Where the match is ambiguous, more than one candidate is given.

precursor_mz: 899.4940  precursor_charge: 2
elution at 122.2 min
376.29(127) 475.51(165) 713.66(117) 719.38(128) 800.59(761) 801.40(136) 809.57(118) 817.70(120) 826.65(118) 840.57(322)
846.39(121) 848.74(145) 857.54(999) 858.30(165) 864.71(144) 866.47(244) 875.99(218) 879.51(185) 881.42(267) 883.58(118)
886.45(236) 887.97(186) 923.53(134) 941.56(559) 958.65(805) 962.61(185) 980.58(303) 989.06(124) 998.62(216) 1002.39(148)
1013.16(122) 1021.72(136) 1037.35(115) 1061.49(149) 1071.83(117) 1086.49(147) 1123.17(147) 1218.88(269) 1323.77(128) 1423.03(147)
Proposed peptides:
- DTSYLFITGPEVVK[TMT6plex] [0.99]
PTMs: a TMT 6/10/11-plex tag on K14; Elemental formula: C81[13C]4H133N16[15N]O25; Theoretical neutral mass: 1796.9763 Da; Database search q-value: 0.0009; From protein: Propionyl-CoA carboxylase beta chain, mitochondrial (Pccb, Q99MN9); Residues: 221-234; Taxon: Mus musculus; Order taken from the database: D1-L5, P10-V12
Peak annotations:
y1 +K[TMT6plex]	376.29
y2 +V	475.51
y5 +PEV	800.59
y6 +G	857.54
y7 +T	958.65
y8 +I	1071.83
y9 +F	1218.88
b7	840.57
b8 +T	941.56
b9 +G	998.62
b12 +PEV	1323.77
b8-H2O	923.53
b9-H2O	980.58
y5 isotope	801.40

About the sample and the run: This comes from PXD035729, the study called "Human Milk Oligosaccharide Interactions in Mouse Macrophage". This sample is of Mus musculus origin. The sample: strain: RAW 264.7; material: macrophage cells; extract: streptavidin enrichment of probe-crosslinked proteins. Proteins were cut into peptides with trypsin. Fragmentation mode: CID. Low-resolution MS/MS; allow 0.5 m/z on fragment masses.